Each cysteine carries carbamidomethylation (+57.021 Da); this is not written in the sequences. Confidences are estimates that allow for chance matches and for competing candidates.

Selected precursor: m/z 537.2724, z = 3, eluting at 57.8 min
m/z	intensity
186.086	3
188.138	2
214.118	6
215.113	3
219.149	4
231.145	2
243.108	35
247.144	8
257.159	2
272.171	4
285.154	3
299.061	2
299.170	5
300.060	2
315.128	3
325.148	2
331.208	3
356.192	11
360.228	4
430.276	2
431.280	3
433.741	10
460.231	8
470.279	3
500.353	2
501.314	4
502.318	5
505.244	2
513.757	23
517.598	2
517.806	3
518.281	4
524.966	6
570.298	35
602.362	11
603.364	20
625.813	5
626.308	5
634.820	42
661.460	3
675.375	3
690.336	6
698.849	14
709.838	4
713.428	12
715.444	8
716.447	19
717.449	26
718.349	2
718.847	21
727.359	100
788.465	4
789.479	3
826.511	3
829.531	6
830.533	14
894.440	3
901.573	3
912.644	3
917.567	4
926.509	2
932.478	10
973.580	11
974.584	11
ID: (carb)-LGQELCGMLHRPR
Posterior probability: 99%
Calculated mass: 1608.7977 Da
Error: -1.4 ppm
Matched intensity: 48%
Bond coverage: 8 of 12
Organism: Homo sapiens
Order taken from the database: G7-R11
Peak labels: 186.086 (internal GQ), 214.118 (b_2), 272.171 (y_2), 315.128 (internal GQE), 325.148 (b_3-NH3), 433.741 (y_7²⁺), 505.244 (y_8-NH3²⁺), 513.757 (y_8²⁺), 570.298 (y_9²⁺), 625.813 (y_10-H2O²⁺), 626.308 (y_10-NH3²⁺), 634.820 (y_10²⁺), 690.336 (y_11-NH3²⁺), 698.849 (y_11²⁺), 709.838 (b_12-NH3²⁺), 718.349 (b_12²⁺), 718.847 (y_12-NH3²⁺), 727.359 (y_12²⁺)

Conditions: Biological source: Homo sapiens. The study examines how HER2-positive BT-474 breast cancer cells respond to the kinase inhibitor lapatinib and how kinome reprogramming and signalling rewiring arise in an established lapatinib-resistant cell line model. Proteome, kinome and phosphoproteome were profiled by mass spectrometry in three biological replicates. Recorded for this sample: strain: BT-474; material: cultured breast cancer cells; extract: full proteome, hydrophilic strong anion exchange fractionation; fraction: 1. enzyme=trypsin. Fragmentation by HCD.